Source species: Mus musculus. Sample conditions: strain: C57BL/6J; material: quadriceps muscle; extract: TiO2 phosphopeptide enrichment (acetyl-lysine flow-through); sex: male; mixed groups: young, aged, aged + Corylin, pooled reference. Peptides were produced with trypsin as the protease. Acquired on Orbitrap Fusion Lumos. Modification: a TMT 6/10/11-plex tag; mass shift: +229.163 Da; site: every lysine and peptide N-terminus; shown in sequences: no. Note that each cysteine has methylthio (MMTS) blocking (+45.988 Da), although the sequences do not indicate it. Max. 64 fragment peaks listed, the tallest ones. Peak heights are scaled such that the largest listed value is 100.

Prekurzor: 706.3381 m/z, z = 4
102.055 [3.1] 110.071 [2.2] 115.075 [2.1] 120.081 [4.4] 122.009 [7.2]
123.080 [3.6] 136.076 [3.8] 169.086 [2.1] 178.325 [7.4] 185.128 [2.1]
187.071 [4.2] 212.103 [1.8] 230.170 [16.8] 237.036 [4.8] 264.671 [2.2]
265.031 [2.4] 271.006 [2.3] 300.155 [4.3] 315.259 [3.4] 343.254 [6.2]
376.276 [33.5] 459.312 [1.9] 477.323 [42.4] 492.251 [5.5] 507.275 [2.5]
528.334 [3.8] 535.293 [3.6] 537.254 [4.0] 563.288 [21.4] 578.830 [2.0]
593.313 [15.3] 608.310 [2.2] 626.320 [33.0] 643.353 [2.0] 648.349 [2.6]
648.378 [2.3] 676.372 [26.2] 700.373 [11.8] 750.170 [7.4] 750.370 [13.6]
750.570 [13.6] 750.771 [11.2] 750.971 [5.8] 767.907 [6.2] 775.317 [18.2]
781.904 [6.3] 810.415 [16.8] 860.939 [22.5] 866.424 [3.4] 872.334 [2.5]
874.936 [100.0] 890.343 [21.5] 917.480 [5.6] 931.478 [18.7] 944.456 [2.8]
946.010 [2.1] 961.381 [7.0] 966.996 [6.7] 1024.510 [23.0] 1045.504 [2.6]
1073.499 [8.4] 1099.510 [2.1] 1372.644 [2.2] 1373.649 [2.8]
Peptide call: LCAIPNLRENYGELADCCTK
How sure: 99%
Calculated mass: 2821.3169 Da
Mass error: +2.3 ppm
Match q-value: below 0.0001
From protein: Albumin (Alb, P07724)
Observed mass: 2821.323 Da
Order taken from the database: P5-R8
Assigned peaks:
102.055 → Imm-E
136.076 → Imm-Y
185.128 → int(AI)
187.071 → int(GE)
212.103 → int(PN)
230.170 → cleaved tag
237.036 → int(DC-CO)
265.031 → int(DC)
300.155 → int(GEL)
315.259 → a1
343.254 → b1
376.276 → y1
459.312 → y2-H2O
477.323 → y2
492.251 → b2
535.293 → a3
563.288 → b3
578.830 → b8^2
608.310 → y3-H2O
626.320 → y3
643.353 → b9^2
648.378 → a4
676.372 → b4
700.373 → b10^2
775.317 → y4
781.904 → b11^2
810.415 → b12^2
866.424 → b13-NH3^2
872.334 → y5-H2O
874.936 → b13^2
890.343 → y5
931.478 → b14^2
961.381 → y6
966.996 → b15^2
1024.510 → b16^2